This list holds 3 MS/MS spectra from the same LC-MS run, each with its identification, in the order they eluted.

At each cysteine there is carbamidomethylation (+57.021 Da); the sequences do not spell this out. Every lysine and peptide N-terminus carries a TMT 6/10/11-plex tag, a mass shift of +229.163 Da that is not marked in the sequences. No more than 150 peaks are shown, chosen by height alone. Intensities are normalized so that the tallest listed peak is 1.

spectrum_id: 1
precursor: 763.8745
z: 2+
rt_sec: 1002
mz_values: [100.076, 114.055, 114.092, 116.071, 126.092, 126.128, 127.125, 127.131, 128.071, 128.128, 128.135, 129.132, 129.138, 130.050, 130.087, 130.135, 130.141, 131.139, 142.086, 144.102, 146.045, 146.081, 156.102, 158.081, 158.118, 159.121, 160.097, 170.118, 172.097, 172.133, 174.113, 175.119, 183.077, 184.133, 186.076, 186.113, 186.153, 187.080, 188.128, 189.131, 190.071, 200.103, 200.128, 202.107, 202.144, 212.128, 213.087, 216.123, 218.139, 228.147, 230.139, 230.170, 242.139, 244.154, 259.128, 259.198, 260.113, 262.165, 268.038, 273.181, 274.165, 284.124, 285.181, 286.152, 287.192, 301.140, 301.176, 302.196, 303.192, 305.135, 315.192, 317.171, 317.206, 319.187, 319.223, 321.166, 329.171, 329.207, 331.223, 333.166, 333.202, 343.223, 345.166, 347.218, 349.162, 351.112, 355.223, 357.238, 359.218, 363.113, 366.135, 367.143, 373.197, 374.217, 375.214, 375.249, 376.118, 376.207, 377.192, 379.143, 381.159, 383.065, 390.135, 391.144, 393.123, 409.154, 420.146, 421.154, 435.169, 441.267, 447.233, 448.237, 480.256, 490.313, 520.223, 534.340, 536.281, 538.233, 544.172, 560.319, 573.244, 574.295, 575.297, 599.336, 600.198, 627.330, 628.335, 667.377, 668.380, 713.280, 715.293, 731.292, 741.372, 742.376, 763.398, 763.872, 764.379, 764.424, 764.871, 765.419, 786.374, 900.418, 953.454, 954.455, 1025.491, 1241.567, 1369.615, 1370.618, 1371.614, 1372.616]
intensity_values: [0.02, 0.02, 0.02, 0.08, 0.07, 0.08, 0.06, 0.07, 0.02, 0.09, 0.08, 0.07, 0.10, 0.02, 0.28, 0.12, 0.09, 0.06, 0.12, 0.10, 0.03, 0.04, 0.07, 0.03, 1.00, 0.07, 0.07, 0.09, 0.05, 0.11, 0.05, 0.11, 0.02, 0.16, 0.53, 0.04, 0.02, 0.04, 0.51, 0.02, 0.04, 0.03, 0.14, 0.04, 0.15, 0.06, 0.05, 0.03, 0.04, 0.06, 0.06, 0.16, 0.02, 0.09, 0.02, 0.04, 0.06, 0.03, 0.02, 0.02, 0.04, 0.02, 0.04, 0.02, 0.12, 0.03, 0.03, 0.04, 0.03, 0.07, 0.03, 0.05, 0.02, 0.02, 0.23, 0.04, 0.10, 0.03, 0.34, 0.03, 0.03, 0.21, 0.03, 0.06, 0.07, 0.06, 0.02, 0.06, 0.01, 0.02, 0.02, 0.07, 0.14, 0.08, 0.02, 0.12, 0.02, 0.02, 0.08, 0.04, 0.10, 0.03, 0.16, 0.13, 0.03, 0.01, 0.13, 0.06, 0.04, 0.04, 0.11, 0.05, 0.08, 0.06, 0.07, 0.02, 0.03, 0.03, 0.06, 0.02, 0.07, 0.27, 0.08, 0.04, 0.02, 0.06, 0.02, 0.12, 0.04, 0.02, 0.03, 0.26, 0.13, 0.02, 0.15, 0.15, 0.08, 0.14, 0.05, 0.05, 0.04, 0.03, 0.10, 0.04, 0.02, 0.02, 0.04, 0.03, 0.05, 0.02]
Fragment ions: y1 +R = 175.12, y3 +AQ = 374.22, y5 +AE = 574.30, y6(2+) +D = 345.17, y7 +P = 786.37, y8 +N = 900.42, b1 +G = 287.19, b3 +PG = 441.27, b5 +GE = 627.33, b6 +N = 741.37, b8 +PD = 953.45, y2-NH3 = 286.15, a1 = 259.20, a5 = 599.34, precursor(2+) = 763.87, intact tag = 230.17, reporter ion = 126.13, reporter ion = 127.13, reporter ion = 127.13, reporter ion = 128.13, reporter ion = 128.14, reporter ion = 129.13, reporter ion = 129.14, reporter ion = 130.14, reporter ion = 130.14, reporter ion = 131.14, y5 13C = 575.30, b5 13C = 628.34, b6 13C = 742.38, precursor(2+) 13C = 764.38, b8 13C = 954.46
Proposed sequence: GPGGENPDAEAQR
Certainty: probable
Calculated mass: 1525.7324 Da; Matched intensity: 21%; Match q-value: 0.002

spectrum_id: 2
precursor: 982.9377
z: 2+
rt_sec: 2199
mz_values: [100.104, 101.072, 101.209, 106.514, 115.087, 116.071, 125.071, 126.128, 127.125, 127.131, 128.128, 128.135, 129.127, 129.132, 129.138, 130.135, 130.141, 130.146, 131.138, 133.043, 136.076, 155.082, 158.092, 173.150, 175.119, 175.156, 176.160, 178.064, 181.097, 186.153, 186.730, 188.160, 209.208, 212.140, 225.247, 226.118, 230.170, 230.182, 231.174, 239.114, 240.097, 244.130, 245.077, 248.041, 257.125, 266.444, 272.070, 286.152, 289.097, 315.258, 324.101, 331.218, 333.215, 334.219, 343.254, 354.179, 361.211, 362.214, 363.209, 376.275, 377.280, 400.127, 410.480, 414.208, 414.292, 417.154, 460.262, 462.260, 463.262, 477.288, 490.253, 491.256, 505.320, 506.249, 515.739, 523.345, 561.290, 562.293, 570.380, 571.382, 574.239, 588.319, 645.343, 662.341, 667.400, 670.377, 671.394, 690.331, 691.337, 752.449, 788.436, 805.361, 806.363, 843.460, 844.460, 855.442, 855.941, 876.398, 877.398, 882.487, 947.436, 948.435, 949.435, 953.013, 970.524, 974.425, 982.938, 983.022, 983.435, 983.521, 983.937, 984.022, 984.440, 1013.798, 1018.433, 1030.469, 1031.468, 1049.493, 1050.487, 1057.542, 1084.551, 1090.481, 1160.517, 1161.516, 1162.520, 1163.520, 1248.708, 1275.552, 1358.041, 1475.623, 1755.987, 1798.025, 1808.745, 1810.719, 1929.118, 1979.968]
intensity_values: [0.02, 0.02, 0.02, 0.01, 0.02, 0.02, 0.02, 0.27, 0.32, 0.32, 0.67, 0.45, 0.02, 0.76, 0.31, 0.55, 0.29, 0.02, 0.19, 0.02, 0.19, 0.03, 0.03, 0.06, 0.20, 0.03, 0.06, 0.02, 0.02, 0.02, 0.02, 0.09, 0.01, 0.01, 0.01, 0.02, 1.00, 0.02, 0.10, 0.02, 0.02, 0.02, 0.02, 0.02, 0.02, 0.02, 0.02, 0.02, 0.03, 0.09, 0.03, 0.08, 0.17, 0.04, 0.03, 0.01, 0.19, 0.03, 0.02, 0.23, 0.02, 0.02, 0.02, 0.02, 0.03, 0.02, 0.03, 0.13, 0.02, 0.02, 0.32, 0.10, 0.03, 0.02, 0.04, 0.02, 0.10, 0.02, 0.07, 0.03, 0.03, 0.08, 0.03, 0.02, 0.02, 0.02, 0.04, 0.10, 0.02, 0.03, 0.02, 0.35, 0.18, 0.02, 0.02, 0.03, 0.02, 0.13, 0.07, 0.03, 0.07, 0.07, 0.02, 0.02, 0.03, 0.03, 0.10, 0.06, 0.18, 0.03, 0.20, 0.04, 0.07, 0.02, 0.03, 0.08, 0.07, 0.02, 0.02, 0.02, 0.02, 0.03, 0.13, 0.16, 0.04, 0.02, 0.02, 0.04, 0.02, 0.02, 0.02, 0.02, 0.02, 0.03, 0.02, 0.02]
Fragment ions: y1 +R = 175.12, y7 = 1018.43, y9 +AA = 1160.52, y10 +D = 1275.55, y12 +AE = 1475.62, b1 +M = 361.21, b2 +E = 490.25, b3 +A = 561.29, b4 +E = 690.33, b5 +D = 805.36, b6 +A = 876.40, b7 +A = 947.44, y1-NH3 = 158.09, y2-NH3 = 286.15, y3-NH3 = 414.21, y4-NH3 = 574.24, b8-H2O = 1030.47, a1 = 333.22, a2 = 462.26, a4 = 662.34, precursor-NH3(2+) = 974.43, precursor(2+) = 982.94, internal-AAT-H2O = 226.12, internal-AAT = 244.13, internal-ED = 245.08, internal-QQ = 257.13, internal-CQ = 289.10, internal-YC = 324.10, internal-CQQ = 417.15, imm. Q = 101.07, imm. C(cam) = 133.04, imm. Y = 136.08, intact tag = 230.17, reporter ion = 126.13, reporter ion = 127.13, reporter ion = 127.13, reporter ion = 128.13, reporter ion = 128.14, reporter ion = 129.13, reporter ion = 129.13, reporter ion = 129.14, reporter ion = 130.14, reporter ion = 130.14, reporter ion = 130.15, reporter ion = 131.14, intact tag 13C = 231.17, a1 13C = 334.22, b1 13C = 362.21, a2 13C = 463.26, b2 13C = 491.26, b3 13C = 562.29, b4 13C = 691.34, b5 13C = 806.36, b6 13C = 877.40, b7 13C = 948.44, b7 13C2 = 949.44, precursor(2+) 13C = 983.44, precursor(2+) 13C2 = 983.94, precursor(2+) 13C3 = 984.44, b8-H2O 13C = 1031.47, y9 13C = 1161.52, y9 13C2 = 1162.52, y9 13C3 = 1163.52
Proposed sequence: MEAEDAATYYCQQR
Certainty: confident
Calculated mass: 1963.8607 Da; Matched intensity: 81%; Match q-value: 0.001

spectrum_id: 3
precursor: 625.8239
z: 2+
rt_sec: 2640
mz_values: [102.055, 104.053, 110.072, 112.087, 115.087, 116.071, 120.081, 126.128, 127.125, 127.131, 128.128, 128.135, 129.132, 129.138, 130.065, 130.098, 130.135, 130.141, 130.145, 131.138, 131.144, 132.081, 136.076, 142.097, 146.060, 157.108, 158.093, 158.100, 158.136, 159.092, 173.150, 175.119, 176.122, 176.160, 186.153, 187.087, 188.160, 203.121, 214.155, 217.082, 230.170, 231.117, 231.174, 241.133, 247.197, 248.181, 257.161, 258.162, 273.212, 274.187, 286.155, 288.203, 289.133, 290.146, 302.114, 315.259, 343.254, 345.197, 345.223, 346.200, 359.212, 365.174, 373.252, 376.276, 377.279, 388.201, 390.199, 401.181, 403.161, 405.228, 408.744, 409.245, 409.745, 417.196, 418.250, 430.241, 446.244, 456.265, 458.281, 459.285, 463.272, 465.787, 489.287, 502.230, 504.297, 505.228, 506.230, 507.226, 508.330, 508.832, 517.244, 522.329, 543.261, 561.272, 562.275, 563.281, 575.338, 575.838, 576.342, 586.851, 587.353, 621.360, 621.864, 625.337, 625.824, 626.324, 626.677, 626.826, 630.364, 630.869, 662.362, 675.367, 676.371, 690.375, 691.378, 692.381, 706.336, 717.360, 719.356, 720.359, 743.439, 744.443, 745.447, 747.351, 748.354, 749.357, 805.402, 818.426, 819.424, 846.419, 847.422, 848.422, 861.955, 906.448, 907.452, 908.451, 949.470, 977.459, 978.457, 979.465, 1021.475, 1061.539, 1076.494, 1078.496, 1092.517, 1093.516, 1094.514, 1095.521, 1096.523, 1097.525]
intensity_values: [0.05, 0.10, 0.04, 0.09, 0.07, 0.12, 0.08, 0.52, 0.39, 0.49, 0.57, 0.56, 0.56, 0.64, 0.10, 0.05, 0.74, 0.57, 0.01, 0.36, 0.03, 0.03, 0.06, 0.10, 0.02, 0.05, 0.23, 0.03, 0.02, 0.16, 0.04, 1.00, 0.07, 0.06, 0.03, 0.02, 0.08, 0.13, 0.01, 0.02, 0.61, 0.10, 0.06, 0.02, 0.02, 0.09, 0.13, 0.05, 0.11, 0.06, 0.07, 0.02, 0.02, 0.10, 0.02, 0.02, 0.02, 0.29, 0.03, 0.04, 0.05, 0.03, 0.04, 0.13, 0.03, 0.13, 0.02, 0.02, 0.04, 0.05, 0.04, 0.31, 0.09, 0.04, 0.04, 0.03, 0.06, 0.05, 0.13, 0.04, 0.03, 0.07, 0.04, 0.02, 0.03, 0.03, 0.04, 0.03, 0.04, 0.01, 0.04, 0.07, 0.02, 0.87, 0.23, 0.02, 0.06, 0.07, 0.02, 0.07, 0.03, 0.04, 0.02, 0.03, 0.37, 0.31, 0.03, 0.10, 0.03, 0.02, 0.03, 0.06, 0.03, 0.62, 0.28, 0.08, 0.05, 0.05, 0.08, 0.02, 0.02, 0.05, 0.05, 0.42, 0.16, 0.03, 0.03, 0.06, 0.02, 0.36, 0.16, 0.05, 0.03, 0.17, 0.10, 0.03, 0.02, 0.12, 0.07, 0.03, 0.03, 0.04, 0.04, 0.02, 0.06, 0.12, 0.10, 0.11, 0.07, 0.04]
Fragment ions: y1 +R = 175.12, y2 +V = 274.19, y3 +M = 405.23, y4 +V = 504.30, y5 +W = 690.38, y6 +D = 805.40, y7 +T = 906.45, b1 +D = 345.20, b2 +T = 446.24, b3 +D = 561.27, b4 +W = 747.35, b5 +V = 846.42, b6 +M = 977.46, y1-H2O = 157.11, y1-NH3 = 158.09, y2-NH3 = 257.16, y3-NH3 = 388.20, b3-H2O = 543.26, a2 = 418.25, a4 = 719.36, a5 = 818.43, a6 = 949.47, precursor(2+) = 625.82, internal-VM-CO = 203.12, internal-TD = 217.08, internal-VM = 231.12, internal-WV-CO = 258.16, internal-WV = 286.16, internal-DW = 302.11, internal-DWV = 401.18, internal-TDW = 403.16, internal-WVM = 417.20, internal-TDWV = 502.23, imm. M = 104.05, imm. R-NH3 = 112.09, imm. W = 159.09, intact tag = 230.17, reporter ion = 126.13, reporter ion = 127.13, reporter ion = 127.13, reporter ion = 128.13, reporter ion = 128.14, reporter ion = 129.13, reporter ion = 129.14, reporter ion = 130.14, reporter ion = 130.14, reporter ion = 130.15, reporter ion = 131.14, reporter ion = 131.14, y1 13C = 176.12, intact tag 13C = 231.17, b1 13C = 346.20, b3 13C = 562.28, b3 13C2 = 563.28, precursor(2+) 13C = 626.32, precursor(2+) 13C2 = 626.83, y5 13C = 691.38, y5 13C2 = 692.38, a4 13C = 720.36, b4 13C = 748.35, b4 13C2 = 749.36, a5 13C = 819.42, b5 13C = 847.42, b5 13C2 = 848.42, y7 13C = 907.45, y7 13C2 = 908.45, b6 13C = 978.46, b6 13C2 = 979.47
Proposed sequence: DTDWVMVR
Certainty: confident
Calculated mass: 1249.6328 Da; Matched intensity: 77%; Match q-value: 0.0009

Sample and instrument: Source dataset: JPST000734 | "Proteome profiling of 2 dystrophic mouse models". The sample was prepared from Mus musculus. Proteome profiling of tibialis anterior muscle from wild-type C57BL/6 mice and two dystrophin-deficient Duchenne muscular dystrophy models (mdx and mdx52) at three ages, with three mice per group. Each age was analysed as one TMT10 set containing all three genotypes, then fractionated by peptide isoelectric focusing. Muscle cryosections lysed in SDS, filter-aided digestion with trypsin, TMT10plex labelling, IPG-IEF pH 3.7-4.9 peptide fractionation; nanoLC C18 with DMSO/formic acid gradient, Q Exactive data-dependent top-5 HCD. Experimental condition: strain: C57BL/6 background; material: tibialis anterior muscle; health: mixed: healthy and Duchenne muscular dystrophy models; time: 80 weeks of age; multiplexed genotypes: wild type, mdx, mdx52 (3 mice each); fraction: IEF fraction 22. The protein sample was treated with trypsin for digestion. Instrument: Q Exactive; fragmentation: HCD.